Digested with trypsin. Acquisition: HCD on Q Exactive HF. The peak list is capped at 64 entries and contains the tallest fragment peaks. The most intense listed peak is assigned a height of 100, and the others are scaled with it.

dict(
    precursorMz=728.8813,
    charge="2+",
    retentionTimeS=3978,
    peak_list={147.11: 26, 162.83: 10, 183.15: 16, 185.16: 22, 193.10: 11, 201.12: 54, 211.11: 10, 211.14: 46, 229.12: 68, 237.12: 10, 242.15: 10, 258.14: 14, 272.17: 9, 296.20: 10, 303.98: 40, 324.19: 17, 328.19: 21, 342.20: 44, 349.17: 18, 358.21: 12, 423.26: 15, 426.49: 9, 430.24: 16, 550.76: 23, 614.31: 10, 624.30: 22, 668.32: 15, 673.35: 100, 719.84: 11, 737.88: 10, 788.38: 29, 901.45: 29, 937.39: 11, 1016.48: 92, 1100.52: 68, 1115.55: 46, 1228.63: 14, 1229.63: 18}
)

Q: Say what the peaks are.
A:
ion	m/z
y1 +K	147.11
y3 +SD	349.17
y6 +PQV	673.35
y7 +D	788.38
y8 +I	901.45
y9 +D	1016.48
y10 +V	1115.55
y11 +L	1228.63
b2 +EV	229.12
b3 +L	342.20
b2-H2O	211.11
b3-H2O	324.19
b4-H2O	423.26
a2	201.12
internal LVD	328.19
y11 iso1	1229.63

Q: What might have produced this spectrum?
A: EVLVDIDPQVSDK 99%

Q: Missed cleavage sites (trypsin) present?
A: Count: 0.

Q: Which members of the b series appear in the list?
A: b2 and b3.